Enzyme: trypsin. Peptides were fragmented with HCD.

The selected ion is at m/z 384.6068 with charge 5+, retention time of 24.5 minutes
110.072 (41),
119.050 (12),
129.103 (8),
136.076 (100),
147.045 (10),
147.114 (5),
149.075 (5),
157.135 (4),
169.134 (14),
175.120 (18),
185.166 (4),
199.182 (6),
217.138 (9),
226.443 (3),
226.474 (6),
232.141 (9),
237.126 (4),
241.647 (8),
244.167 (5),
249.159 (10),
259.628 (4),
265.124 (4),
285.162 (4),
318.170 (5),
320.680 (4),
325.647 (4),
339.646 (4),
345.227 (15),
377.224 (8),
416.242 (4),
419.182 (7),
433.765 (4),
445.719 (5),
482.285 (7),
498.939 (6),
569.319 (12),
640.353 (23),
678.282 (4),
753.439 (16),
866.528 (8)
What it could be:
#1 YLMQHGSHVILASHLGR - 0.99
Elemental formula: C85H135N27O22S | Theoretical neutral mass: 1917.9996 Da | Bond coverage: 9 of 16 | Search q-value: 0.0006 | Observed mass: 1917.998 Da
Matched peaks:
110.072,Imm-H
136.076,Imm-Y
175.120,y1
232.141,y2
241.647,y4^2+
249.159,a2
285.162,y5^2+
320.680,y6^2+
345.227,y3
377.224,y7^2+
416.242,y12^3+
419.182,internal HGSH
433.765,y8^2+
482.285,y4
569.319,y5
640.353,y6
753.439,y7
866.528,y8